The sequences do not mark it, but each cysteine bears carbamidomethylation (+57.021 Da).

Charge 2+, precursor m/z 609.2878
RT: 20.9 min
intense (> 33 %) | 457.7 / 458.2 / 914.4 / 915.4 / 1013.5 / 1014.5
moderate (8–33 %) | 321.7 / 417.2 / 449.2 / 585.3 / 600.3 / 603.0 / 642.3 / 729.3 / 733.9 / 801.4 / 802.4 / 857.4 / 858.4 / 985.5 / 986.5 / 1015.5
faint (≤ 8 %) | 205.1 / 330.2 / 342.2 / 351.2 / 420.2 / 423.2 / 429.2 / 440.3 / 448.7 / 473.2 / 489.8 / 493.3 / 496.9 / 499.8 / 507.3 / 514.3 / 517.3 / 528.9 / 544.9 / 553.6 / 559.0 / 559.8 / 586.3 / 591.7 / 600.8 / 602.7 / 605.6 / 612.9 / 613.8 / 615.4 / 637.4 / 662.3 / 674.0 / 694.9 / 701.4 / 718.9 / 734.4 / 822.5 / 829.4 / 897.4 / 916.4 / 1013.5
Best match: RMEPAGSQGVW (secure)
PTMs: none; Precursor mass error: -4.0 ppm; Backbone bonds with an ion: 8 of 10; From protein: Serine/threonine-protein phosphatase 2A activator (PTPA, Q15257); Protein's organism: Homo sapiens; Stretches of unproven order: R1-E3
Explained peaks: 205.1 [y1], 321.7 [b6^2+], 417.2 [b3], 457.7 [b9^2+], 514.3 [b4], 585.3 [b5], 586.3 [b5 13C], 600.3 [precursor-H2O^2+], 615.4 [y6-H2O], 642.3 [b6], 701.4 [a7], 729.3 [b7], 801.4 [y8], 802.4 [y8 13C], 829.4 [a8], 857.4 [b8], 858.4 [b8 13C], 897.4 [b9-NH3], 914.4 [b9], 915.4 [b9 13C], 985.5 [a10], 1013.5 [b10]

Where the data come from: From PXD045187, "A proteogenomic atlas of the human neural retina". Biological source: Homo sapiens. Sample details: material: neural retina; clinical group: healthy (no visual impairment). The sample was digested using chymotrypsin. Acquisition was done on timsTOF Pro 2. Low-resolution MS/MS; allow 0.5 m/z on fragment masses.